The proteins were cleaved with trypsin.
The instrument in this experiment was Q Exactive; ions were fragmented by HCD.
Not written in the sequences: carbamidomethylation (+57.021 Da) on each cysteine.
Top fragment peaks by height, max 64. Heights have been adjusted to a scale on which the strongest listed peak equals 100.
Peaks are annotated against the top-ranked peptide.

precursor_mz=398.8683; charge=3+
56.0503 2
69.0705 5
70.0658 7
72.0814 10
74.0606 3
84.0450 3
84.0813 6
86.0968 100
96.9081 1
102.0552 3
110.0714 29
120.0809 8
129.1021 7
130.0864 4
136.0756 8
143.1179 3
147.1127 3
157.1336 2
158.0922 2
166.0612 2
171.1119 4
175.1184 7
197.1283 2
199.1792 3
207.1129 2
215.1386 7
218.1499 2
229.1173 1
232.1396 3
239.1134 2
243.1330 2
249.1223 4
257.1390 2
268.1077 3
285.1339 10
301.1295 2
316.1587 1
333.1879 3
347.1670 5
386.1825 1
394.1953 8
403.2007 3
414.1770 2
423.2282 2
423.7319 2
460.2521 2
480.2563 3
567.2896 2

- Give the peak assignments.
  175.1184	y(1)
232.1396	y(2)
333.1879	y(3)
480.2563	y(4)
567.2896	y(5)
403.2007	y(7)²⁺
243.1330	b(2)
158.0922	y(1)-NH3
316.1587	y(3)-NH3
394.1953	y(7)-H2O²⁺
215.1386	a(2)
239.1134	internal-HT
249.1223	internal-FT
257.1390	internal-FH-CO
285.1339	internal-FH
386.1825	internal-FHT
414.1770	internal-EFH
74.0606	T immonium
84.0450	E-H2O immonium
86.0968	L/I immonium
102.0552	E immonium
110.0714	H immonium
120.0809	F immonium

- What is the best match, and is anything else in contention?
  LEFHTSFTGR (99%)

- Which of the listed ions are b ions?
  b2.

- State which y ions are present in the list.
  y1, y2, y3, y4, y5 and y7.